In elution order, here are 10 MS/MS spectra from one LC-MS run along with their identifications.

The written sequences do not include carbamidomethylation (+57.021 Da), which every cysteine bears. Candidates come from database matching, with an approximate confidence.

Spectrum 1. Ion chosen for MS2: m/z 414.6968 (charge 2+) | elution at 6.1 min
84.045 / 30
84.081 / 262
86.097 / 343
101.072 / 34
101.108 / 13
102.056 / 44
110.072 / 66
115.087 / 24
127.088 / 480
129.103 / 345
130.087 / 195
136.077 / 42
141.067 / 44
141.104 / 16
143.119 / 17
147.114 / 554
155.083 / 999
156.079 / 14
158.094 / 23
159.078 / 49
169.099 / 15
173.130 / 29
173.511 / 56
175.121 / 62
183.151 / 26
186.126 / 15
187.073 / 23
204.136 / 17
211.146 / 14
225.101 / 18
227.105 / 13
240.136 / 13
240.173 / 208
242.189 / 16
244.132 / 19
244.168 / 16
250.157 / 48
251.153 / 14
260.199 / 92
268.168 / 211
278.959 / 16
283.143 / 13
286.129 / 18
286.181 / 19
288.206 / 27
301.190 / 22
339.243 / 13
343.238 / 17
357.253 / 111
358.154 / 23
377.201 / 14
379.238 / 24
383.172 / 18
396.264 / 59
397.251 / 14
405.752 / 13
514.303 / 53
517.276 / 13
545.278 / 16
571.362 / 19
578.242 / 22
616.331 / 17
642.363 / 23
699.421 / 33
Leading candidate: LHCDGAR
Estimated probability: 85%
Theoretical neutral mass: 827.3708 Da | Explained intensity: 11% | Protein match: Low specificity L-threonine aldolase (GLY1, P37303) | Measured neutral mass: 827.379 Da
Fragment ions: 86.097 -> immonium L/I, 110.072 -> immonium H, 158.094 -> y1-NH3, 175.121 -> y1, 251.153 -> b2, 358.154 -> y6^2+, 578.242 -> y5

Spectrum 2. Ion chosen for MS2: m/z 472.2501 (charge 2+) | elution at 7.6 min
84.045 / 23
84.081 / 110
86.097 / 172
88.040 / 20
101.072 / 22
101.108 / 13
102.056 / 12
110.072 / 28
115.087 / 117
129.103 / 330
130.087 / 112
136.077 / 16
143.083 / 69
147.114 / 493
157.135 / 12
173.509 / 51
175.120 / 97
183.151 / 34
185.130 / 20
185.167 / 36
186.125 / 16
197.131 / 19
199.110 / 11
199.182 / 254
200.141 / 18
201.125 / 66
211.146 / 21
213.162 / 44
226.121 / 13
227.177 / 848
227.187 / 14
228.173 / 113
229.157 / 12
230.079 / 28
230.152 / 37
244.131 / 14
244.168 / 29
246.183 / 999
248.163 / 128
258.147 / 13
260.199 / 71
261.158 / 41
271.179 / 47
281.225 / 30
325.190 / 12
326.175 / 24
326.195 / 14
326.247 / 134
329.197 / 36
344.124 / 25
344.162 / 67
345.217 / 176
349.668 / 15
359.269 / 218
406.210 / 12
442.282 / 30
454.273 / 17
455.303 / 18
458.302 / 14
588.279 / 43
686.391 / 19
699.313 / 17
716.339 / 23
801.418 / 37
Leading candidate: AADNNIPTK
Estimated probability: 99%
Theoretical neutral mass: 942.4771 Da | Explained intensity: 34% | Protein match: Phosphoribosylglycinamide formyltransferase (ADE8, P04161) | Measured neutral mass: 942.486 Da
Fragment ions: 84.081 -> immonium K-NH3, 86.097 -> immonium L/I, 88.040 -> immonium D, 101.108 -> immonium K, 115.087 -> a2, 129.103 -> y1-H2O, 130.087 -> y1-NH3, 143.083 -> b2, 147.114 -> y1, 230.152 -> y2-H2O, 248.163 -> y2, 325.190 -> internal NIP, 344.124 -> internal DNN, 345.217 -> y3, 458.302 -> y4, 686.391 -> y6, 801.418 -> y7

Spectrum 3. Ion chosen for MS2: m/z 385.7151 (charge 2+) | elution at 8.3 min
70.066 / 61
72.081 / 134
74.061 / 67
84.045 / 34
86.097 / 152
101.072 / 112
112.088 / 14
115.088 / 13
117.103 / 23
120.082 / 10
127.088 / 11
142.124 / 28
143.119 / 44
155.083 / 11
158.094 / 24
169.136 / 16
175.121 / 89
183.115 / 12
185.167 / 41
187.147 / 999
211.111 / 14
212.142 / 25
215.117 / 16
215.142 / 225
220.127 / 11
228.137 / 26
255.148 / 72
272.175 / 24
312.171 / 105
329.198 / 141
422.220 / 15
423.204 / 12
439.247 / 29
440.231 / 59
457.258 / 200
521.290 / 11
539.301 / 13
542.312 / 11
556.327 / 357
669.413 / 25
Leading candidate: LDPNVGR
Estimated probability: 90%
Theoretical neutral mass: 769.4083 Da | Explained intensity: 16% | Protein match: Multiprotein-bridging factor 1 (MBF1, O14467) | Measured neutral mass: 769.416 Da
Fragment ions: 70.066 -> immonium P, 72.081 -> immonium V, 86.097 -> immonium L/I, 112.088 -> immonium R-NH3, 158.094 -> y1-NH3, 175.121 -> y1, 211.111 -> b2-H2O, 215.117 -> y2-NH3, 542.312 -> y5

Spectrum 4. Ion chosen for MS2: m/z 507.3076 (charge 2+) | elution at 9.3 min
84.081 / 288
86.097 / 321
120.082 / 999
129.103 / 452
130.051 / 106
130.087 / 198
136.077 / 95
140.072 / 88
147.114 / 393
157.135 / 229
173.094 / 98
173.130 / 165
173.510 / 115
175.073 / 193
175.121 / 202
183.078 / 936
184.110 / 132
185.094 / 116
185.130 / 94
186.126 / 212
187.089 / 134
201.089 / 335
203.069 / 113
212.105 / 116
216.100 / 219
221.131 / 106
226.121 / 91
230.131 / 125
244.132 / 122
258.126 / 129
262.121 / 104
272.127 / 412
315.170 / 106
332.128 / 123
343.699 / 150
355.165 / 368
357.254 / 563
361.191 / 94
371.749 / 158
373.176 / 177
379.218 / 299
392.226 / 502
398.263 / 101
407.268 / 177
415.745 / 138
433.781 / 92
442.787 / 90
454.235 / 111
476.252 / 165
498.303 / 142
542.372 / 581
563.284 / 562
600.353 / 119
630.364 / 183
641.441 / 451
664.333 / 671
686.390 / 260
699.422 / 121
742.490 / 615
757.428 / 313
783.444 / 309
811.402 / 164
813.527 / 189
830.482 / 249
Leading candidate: [Acetyl]-SAATVGKPIK
Estimated probability: 99%
Theoretical neutral mass: 1012.5917 Da | Explained intensity: 49% | Protein match: S-(hydroxymethyl)glutathione dehydrogenase (SFA1, P32771) | Measured neutral mass: 1012.601 Da
Fragment ions: 84.081 -> immonium K-NH3, 86.097 -> immonium L/I, 129.103 -> y1-H2O, 130.051 -> b1, 130.087 -> y1-NH3, 147.114 -> y1, 173.094 -> a2, 183.078 -> b2-H2O, 186.126 -> internal GK, 201.089 -> b2, 244.132 -> a3, 272.127 -> b3, 355.165 -> b4-H2O, 357.254 -> y3, 371.749 -> y7^2+, 373.176 -> b4, 398.263 -> y8-H2O^2+, 407.268 -> y8^2+, 433.781 -> y9-H2O^2+, 442.787 -> y9^2+, 454.235 -> b5-H2O, 498.303 -> parent-H2O^2+, 542.372 -> y5, 641.441 -> y6, 742.490 -> y7, 813.527 -> y8
Probable second peptide in the scan: DSFTSATER (2+), giving 175.121 -> y1, 203.069 -> b2, 476.252 -> y4, 563.284 -> y5, 664.333 -> y6, 811.402 -> y7

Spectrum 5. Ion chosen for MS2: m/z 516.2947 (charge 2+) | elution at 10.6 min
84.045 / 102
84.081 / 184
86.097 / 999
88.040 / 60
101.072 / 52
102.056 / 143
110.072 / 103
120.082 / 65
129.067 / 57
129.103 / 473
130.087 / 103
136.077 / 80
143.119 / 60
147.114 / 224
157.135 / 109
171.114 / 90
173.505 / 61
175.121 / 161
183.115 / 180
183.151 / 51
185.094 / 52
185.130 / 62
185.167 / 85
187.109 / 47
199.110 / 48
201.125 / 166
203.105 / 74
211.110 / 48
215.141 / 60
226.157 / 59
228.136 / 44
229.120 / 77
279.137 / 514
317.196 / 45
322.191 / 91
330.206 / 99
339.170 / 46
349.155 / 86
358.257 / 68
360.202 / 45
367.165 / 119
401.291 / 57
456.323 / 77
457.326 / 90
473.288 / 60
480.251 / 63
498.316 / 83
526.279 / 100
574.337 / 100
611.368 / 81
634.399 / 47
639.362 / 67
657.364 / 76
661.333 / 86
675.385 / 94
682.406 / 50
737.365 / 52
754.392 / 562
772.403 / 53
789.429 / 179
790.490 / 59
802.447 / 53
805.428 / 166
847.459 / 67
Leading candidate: AGINTTLNAR selected as M+1
Estimated probability: 85%
Theoretical neutral mass: 1029.5567 Da | Explained intensity: 24% | Measured neutral mass: 1030.575 Da (M+1 peak)
Fragment ions: 86.097 -> immonium L/I, 101.072 -> a2, 129.067 -> b2, 175.121 -> y1, 339.170 -> b4-NH3, 360.202 -> y3, 473.288 -> y4, 574.337 -> y5, 675.385 -> y6, 772.403 -> y7-NH3, 789.429 -> y7

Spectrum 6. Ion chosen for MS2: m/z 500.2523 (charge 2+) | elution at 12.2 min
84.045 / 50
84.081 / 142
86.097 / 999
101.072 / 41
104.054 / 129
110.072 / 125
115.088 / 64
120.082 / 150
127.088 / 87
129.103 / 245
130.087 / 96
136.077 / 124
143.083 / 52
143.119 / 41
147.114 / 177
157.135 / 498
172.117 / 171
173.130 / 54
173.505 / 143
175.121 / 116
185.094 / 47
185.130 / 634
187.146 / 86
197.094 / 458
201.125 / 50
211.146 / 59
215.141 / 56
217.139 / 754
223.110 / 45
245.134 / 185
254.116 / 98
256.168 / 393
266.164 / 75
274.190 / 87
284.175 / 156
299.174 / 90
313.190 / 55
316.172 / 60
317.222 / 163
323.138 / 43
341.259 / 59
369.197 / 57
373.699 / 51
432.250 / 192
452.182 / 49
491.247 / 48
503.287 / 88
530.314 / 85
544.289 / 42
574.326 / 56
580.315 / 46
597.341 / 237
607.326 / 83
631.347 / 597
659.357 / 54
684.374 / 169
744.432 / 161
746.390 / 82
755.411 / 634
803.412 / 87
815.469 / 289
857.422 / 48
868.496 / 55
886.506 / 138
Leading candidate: AASYFVGER
Estimated probability: 90%
Theoretical neutral mass: 998.4821 Da | Explained intensity: 7% | Protein match: tRNA pseudouridine(38/39) synthase (DEG1, P31115) | Measured neutral mass: 998.490 Da
Fragment ions: 84.045 -> immonium E-H2O, 115.088 -> a2, 120.082 -> immonium F, 136.077 -> immonium Y, 143.083 -> b2, 175.121 -> y1, 491.247 -> parent-H2O^2+, 607.326 -> y5, 857.422 -> y7

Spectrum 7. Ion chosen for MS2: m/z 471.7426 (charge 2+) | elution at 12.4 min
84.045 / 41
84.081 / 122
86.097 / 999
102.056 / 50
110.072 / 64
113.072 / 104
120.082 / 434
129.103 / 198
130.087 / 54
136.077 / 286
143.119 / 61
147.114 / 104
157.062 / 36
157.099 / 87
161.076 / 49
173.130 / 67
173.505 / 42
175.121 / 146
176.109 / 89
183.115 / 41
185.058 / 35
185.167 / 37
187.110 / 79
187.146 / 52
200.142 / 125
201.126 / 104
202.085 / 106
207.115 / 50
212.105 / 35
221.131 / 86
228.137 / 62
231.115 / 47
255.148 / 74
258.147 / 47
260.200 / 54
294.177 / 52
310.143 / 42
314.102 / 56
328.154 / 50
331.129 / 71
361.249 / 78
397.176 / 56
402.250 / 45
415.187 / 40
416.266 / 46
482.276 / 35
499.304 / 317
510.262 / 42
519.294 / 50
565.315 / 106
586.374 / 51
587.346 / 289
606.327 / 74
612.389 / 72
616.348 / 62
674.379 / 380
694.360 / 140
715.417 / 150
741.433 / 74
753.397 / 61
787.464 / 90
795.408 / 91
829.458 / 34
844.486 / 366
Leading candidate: FTEYLNR
Estimated probability: 99%
Theoretical neutral mass: 941.4607 Da | Explained intensity: 35% | Protein match: Vacuolar protein sorting-associated protein 4 (VPS4, P52917) | Measured neutral mass: 941.471 Da
Fragment ions: 84.045 -> immonium E-H2O, 86.097 -> immonium L/I, 102.056 -> immonium E, 120.082 -> immonium F, 136.077 -> immonium Y, 175.121 -> y1, 221.131 -> a2, 231.115 -> b2-H2O, 402.250 -> y3, 565.315 -> y4, 694.360 -> y5, 795.408 -> y6

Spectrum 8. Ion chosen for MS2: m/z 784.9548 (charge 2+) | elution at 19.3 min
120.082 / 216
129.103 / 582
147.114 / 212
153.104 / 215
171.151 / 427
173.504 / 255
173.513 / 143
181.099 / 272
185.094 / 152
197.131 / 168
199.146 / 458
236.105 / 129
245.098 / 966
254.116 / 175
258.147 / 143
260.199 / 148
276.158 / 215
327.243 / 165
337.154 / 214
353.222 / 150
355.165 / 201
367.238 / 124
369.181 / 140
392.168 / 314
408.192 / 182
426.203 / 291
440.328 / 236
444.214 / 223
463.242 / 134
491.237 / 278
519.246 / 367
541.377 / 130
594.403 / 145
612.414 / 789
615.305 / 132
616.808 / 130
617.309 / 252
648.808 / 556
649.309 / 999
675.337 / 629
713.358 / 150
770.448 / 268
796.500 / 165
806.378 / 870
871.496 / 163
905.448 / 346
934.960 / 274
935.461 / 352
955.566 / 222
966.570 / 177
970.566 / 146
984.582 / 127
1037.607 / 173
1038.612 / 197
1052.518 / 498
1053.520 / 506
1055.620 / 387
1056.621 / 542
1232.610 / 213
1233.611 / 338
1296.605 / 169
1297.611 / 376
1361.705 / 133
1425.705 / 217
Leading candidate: KLEDLVTPAGAVDLK
Estimated probability: 90%
Theoretical neutral mass: 1567.8821 Da | Explained intensity: 9% | Protein match: Sulfite reductase [NADPH] flavoprotein component (MET10, P39692) | Measured neutral mass: 1567.895 Da
Fragment ions: 129.103 -> y1-H2O, 147.114 -> y1, 260.199 -> y2, 353.222 -> b3-H2O, 770.448 -> y8, 871.496 -> y9, 970.566 -> y10

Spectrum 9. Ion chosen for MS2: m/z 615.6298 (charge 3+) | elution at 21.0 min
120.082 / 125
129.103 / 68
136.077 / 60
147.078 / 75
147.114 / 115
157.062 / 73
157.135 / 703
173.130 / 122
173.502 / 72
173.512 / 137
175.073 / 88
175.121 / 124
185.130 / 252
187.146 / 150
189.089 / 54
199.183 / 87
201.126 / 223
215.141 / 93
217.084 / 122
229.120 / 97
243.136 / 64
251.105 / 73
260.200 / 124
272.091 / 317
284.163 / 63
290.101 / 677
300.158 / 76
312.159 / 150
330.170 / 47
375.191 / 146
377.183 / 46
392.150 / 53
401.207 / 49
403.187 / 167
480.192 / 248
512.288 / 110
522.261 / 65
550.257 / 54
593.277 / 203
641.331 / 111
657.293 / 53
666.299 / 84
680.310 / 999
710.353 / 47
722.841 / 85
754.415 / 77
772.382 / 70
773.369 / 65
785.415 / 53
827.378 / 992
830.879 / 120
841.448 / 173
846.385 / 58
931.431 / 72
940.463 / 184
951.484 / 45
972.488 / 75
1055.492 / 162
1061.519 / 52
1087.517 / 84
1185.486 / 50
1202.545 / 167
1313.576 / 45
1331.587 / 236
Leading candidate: ALDTIEDDMSIEHDLK
Estimated probability: 99%
Theoretical neutral mass: 1843.8510 Da | Explained intensity: 32% | Protein match: Squalene synthase ERG9 (ERG9, P29704) | Measured neutral mass: 1843.868 Da
Fragment ions: 129.103 -> y1-H2O, 147.114 -> y1, 157.135 -> a2, 185.130 -> b2, 260.200 -> y2, 300.158 -> b3, 312.159 -> internal LDT-H2O, 330.170 -> internal LDT, 401.207 -> b4, 512.288 -> y4, 641.331 -> y5, 657.293 -> y11-H2O^2+, 666.299 -> y11^2+, 722.841 -> y12^2+, 754.415 -> y6, 773.369 -> y13^2+, 830.879 -> y14^2+, 841.448 -> y7, 972.488 -> y8, 1087.517 -> y9, 1202.545 -> y10, 1313.576 -> y11-H2O, 1331.587 -> y11

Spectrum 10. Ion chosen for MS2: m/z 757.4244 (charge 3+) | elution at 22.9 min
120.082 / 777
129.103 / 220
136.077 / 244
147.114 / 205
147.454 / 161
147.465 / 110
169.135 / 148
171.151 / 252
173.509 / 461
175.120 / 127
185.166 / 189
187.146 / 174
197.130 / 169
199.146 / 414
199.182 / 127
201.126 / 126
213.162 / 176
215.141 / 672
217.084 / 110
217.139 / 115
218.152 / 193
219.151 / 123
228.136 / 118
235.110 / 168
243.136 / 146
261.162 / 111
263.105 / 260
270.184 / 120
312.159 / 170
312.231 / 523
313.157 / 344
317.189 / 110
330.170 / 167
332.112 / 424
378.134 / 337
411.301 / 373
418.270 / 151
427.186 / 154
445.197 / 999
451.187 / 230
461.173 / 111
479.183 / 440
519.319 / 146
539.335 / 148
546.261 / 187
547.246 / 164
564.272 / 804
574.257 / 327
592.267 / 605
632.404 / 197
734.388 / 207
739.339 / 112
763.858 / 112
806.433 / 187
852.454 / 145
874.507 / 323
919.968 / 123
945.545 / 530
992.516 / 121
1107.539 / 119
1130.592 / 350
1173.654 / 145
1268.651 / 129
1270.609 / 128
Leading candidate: VVIVVGNGSSGQDIANQLTTVAK
Estimated probability: 99%
Theoretical neutral mass: 2269.2278 Da | Explained intensity: 24% | Protein match: Thiol-specific monooxygenase (FMO1, P38866) | Measured neutral mass: 2269.251 Da
Fragment ions: 129.103 -> y1-H2O, 147.114 -> y1, 171.151 -> a2, 199.146 -> b2, 201.126 -> y2-NH3, 218.152 -> y2, 312.231 -> b3, 411.301 -> b4, 418.270 -> y4, 519.319 -> y5, 632.404 -> y6, 874.507 -> y8, 945.545 -> y9, 1173.654 -> y11

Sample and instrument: The analysed material came from Saccharomyces cerevisiae. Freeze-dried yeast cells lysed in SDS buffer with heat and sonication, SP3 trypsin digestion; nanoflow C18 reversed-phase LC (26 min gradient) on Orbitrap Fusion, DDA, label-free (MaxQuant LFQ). Digestion: trypsin. The fragments were produced by HCD.